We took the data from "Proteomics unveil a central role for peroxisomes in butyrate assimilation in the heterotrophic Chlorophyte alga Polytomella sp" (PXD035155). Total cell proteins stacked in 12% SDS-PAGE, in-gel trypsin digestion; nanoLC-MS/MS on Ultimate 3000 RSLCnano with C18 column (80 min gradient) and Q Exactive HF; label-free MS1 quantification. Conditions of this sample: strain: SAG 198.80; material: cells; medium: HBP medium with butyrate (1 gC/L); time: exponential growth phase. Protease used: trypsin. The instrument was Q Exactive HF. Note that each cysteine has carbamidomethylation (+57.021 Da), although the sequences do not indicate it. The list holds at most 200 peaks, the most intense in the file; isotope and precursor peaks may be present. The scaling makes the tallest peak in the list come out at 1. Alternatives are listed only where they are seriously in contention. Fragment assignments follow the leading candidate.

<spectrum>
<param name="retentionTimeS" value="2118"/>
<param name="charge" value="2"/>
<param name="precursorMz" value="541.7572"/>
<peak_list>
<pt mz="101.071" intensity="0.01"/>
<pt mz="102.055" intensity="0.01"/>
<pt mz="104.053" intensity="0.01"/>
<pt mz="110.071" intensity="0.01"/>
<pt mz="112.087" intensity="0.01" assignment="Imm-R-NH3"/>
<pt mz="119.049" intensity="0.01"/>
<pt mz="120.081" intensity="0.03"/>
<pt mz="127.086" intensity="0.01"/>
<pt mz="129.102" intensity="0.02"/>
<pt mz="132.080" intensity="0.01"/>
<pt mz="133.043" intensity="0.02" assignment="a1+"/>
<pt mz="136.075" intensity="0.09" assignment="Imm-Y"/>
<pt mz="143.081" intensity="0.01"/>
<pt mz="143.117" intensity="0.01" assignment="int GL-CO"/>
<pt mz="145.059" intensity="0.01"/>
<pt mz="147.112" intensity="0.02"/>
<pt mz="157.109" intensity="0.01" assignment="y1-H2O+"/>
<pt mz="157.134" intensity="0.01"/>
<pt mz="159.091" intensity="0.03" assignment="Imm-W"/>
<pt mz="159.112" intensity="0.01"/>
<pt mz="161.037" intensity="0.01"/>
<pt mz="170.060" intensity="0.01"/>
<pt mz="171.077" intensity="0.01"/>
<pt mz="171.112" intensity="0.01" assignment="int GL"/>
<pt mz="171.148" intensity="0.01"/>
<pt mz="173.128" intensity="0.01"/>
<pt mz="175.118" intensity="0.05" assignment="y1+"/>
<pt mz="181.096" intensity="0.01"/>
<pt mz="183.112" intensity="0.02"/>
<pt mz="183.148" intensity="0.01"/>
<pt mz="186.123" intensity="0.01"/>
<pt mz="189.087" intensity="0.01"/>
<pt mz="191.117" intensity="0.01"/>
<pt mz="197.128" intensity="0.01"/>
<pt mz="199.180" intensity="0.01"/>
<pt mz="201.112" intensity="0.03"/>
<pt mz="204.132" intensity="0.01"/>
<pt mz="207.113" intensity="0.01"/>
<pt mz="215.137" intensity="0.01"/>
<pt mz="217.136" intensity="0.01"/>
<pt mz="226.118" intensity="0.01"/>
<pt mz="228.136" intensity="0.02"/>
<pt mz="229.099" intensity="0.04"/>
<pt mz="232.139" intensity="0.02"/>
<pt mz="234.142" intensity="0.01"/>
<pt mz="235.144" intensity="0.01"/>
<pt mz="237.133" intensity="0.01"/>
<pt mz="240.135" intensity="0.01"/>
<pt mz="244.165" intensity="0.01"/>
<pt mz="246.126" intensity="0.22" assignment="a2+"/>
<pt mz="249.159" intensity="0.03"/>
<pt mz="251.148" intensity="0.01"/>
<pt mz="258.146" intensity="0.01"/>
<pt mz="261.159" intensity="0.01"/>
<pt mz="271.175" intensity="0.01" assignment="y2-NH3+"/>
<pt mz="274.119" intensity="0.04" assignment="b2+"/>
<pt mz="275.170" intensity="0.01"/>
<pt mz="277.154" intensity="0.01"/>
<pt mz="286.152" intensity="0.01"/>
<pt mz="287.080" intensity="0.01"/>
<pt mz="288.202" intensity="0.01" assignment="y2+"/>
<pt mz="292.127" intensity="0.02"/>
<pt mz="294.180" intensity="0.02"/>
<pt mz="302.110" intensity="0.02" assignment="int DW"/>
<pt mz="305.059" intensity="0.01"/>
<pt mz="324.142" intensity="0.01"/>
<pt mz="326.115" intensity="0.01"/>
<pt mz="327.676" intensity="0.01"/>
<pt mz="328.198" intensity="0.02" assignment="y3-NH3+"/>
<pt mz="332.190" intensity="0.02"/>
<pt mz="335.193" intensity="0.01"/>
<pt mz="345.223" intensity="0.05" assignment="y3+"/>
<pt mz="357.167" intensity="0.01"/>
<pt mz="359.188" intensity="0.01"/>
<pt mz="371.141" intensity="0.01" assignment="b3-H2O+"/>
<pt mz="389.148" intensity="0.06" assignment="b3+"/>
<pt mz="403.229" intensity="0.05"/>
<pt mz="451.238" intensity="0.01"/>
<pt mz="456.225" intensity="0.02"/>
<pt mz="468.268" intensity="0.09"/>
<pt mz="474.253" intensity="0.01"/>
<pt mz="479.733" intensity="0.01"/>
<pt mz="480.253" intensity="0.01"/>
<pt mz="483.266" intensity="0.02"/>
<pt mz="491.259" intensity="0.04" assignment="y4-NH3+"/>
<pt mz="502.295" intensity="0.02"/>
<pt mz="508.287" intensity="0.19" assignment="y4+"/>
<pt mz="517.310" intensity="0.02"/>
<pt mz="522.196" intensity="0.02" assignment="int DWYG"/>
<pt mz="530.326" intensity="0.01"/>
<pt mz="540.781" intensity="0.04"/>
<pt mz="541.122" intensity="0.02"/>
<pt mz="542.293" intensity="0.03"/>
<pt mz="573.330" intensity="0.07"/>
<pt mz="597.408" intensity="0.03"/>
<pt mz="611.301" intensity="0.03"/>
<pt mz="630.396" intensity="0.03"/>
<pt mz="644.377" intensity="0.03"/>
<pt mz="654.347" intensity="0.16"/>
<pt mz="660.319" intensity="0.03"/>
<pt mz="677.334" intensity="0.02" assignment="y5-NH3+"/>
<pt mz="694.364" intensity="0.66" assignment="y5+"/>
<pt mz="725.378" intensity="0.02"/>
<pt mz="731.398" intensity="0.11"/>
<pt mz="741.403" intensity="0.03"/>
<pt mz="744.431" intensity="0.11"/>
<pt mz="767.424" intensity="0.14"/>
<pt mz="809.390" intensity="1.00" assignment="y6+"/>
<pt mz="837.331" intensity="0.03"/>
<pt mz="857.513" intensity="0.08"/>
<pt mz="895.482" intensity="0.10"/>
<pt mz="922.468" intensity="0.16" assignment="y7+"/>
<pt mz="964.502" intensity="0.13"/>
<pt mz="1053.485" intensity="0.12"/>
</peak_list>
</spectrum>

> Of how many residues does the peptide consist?
8 residues long.

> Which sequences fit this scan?
CLDWYGLR, 99%

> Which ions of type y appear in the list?
y1, y2, y3, y4, y5, y6 and y7.

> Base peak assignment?
You are looking at y6+ at m/z 809.390, which corresponds to the last 6 residues (DWYGLR), charge 1+.

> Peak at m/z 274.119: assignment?
It is b2+ at m/z 274.119: the first 2 residues (CL), charge 1+.